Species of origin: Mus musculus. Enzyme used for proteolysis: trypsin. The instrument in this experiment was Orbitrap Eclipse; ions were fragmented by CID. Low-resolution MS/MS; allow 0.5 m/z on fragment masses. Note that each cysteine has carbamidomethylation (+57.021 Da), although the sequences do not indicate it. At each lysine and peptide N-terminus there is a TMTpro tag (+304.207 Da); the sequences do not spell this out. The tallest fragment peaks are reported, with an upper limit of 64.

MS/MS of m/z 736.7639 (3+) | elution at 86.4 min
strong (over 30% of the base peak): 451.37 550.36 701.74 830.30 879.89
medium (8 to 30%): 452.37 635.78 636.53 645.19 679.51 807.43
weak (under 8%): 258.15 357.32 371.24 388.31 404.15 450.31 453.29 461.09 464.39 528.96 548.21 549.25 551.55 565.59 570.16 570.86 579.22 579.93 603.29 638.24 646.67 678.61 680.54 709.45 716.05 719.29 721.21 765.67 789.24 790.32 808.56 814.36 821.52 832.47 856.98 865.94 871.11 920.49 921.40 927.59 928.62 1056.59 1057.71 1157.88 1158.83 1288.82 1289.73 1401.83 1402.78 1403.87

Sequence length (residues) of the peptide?
14 amino acid residues.

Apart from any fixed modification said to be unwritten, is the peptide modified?
No, nothing to report.

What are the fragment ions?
{"y1": 451.37, "y2": 550.36, "y3": 679.51, "y4": 807.43, "y5": 920.49, "b5": 814.36, "b6(2+)": 464.39, "b7": 1056.59, "b8(2+)": 579.22, "b9": 1288.82, "b9(2+)": 645.19, "b10": 1401.83, "b10(2+)": 701.74, "b11(2+)": 765.67, "b12(2+)": 830.30, "b13(2+)": 879.89, "b9-H2O(2+)": 635.78, "y1 13C": 452.37, "y2 13C": 551.55, "y3 13C": 680.54, "y4 13C": 808.56, "y5 13C": 921.40, "b7 13C": 1057.71, "b9 13C": 1289.73, "b10 13C": 1402.78}

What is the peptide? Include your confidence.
{"PLDALLETMIQEVK": "99%"}

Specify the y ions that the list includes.
y1, y2, y3, y4 and y5.

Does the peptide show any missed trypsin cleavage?
No.

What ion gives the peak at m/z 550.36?
For m/z 550.36, the assignment is y2: the last 2 residues (VK), charge 1+.

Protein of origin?
Cytochrome P450 7B1 (Cyp7b1, Q60991), residues 147 to 160.